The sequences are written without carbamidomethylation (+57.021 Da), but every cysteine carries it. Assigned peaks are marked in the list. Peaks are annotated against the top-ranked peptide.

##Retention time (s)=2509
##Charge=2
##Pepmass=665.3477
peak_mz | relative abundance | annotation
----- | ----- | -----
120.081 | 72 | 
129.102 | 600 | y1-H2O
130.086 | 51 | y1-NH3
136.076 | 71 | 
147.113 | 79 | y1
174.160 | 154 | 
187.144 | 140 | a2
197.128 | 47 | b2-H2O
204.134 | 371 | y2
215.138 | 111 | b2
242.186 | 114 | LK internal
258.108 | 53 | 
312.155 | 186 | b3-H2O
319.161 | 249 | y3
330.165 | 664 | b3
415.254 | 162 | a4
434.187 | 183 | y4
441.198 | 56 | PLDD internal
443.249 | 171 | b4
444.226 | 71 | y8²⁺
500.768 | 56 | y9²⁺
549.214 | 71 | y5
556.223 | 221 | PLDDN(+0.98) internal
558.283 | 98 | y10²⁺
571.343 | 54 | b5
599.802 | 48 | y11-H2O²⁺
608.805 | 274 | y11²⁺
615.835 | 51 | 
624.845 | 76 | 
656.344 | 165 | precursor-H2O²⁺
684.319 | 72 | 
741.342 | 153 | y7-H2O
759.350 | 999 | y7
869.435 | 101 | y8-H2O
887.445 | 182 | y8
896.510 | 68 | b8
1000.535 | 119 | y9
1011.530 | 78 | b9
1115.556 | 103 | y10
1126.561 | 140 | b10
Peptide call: ITDLKPLDDN(+0.98)GK
Confidence: very high
Formula: C57H96N14O22
Calculated mass: 1328.6824 Da
Precursor mass error: -1.1 ppm
Intensity explained: 92%
Backbone bonds with an ion: 10 of 11
Measured neutral mass: 1328.681 Da

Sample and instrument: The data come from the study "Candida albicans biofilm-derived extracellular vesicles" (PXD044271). The biological source of the sample is Candida albicans. Experimental condition: strain: SC5314; material: biofilm-derived extracellular vesicles; medium: RPMI 1640 with HEPES; time: 48 h biofilm growth. Protease: trypsin. These spectra were measured on Q Exactive HF.